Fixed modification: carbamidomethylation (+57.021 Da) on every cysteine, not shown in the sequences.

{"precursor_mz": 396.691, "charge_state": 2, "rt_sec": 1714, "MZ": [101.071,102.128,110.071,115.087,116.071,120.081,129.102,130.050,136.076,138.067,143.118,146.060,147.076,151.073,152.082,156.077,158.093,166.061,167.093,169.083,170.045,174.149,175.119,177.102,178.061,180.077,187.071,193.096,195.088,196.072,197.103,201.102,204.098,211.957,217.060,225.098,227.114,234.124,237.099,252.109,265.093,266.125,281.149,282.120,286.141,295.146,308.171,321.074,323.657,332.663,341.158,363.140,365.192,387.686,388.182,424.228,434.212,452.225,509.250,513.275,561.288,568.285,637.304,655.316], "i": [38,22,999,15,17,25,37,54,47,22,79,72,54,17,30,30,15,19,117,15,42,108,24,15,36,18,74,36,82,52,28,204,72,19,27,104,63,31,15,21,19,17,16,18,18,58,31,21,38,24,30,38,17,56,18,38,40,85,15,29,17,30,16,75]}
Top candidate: HSGIGHGQ
Confidence: very high
Elemental formula: C32H49N13O11
Matched intensity: 62%
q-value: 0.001
Source protein: Filaggrin (FLG, P20930)
Neutral mass: 791.367 Da
Cleavage: one end was not made by the enzyme
Ions assigned: 101.071: imm Q, 110.071: imm H, 130.050: y1-NH3, 147.076: y1, 167.093: int GH-CO, 187.071: y2-NH3, 195.088: int GH, 197.103: a2, 204.098: y2, 225.098: b2, 252.109: int GHG, 282.120: b3, 286.141: b6-H2O^2, 295.146: b6^2, 308.171: int IGH, 323.657: b7^2, 341.158: y3, 365.192: int GIGH, 387.686: precursor-H2O^2, 388.182: precursor-NH3^2, 424.228: a5, 434.212: b5-H2O, 452.225: b5, 568.285: y6, 637.304: y7-H2O, 655.316: y7

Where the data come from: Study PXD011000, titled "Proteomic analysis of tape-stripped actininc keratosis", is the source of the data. Sampled organism(s): Homo sapiens. Recorded for this sample: material: skin stratum corneum (tape strip); clinical group: normal skin. Enzyme used for proteolysis: trypsin. Precursors were fragmented using HCD; instrument: Q Exactive.